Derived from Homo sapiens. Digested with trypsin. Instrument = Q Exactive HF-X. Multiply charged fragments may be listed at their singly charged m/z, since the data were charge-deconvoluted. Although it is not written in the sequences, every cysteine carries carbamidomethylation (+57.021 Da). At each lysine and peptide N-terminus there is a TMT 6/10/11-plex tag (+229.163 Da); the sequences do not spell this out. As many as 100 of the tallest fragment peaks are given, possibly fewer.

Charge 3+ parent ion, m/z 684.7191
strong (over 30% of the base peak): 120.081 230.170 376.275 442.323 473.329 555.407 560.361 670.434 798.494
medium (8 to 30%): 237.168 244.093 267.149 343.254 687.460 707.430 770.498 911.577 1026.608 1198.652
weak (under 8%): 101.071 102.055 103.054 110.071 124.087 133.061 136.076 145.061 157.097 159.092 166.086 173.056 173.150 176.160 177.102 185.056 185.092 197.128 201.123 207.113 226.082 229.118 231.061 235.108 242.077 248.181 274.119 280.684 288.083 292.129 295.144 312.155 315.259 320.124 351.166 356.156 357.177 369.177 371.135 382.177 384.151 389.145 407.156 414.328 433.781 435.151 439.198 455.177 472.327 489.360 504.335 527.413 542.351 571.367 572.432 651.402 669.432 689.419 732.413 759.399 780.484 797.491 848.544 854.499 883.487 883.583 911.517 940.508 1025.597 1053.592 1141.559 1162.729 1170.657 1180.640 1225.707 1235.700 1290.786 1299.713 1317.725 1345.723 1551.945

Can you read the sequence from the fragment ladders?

Neutral precursor mass: 2051.135 Da, from m/z 684.7191 at charge 3+.

y series, read from the C-terminus, beginning at water plus a proton (19.018):
y1 376.275: +357.257 = K(+229.16)
y2 473.329: +97.054 = P
y3 560.361: +87.032 = S
y4 707.430: +147.069 = F
y5 854.499: +147.069 = F
y6 911.517: +57.018 = G
From: last y ion; to: whole peptide (MH+); difference: 1140.63 = a gap, not read here

Here is the b series, read from the N-terminus and starting from a proton (1.007):
b1 343.254: +342.247 = L/I with the terminal +229.16
b2 442.323: +99.069 = V
b3 555.407: +113.084 = L/I
b4 670.434: +115.027 = D
b5 798.494: +128.060 = Q
b6 911.577: +113.083 = L/I
b7 1026.608: +115.031 = D
b9 1198.652: +172.044 = a gap (could be D + G, in either order)
b10 1345.723: +147.071 = F

Between the cleavages of b 1026.608 and y 911.517, by the precursor mass: 115.03 = a mass that would fit D

So far the sequence reads LVLDQLD(115.03 Da)GFFSPK, with masses in place of the unread parts. L is written for L/I.

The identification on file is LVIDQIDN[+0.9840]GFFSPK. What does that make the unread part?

Gap 115.03 -> N[+0.9840] (115.027)
Whole peptide: calculated 2051.134 Da, measured 2051.135.

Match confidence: 0.99
Fragment matches:
ion	m/z
Imm-Q	101.071
Imm-F	120.081
int. N[+0.9840]G-CO	145.061
int. SP-CO	157.097
int. N[+0.9840]G	173.056
int. SP	185.092
int. ID-CO	201.123
int. FS-CO	207.113
int. ID	229.118
whole tag	230.170
int. DN[+0.9840]	231.061
int. FS	235.108
y2²⁺	237.168
int. DQ	244.093
int. FF-CO	267.149
y3²⁺	280.684
int. DN[+0.9840]G	288.083
int. FF	295.144
a1	315.259
int. N[+0.9840]GF	320.124
b1	343.254
int. IDQ	357.177
y1	376.275
int. FFS	382.177
a2	414.328
int. DN[+0.9840]GF	435.151
int. GFFS	439.198
b2	442.323
y2	473.329
a3	527.413
y3-H2O	542.351
b3	555.407
y3	560.361
b4	670.434
y4-H2O	689.419
y4	707.430
a5	770.498
b5-H2O	780.484
b5	798.494
y5	854.499
a6	883.583
y6	911.517
b6	911.577
b7	1026.608
a9	1170.657
b9-H2O	1180.640
b9	1198.652
a10	1317.725
b10	1345.723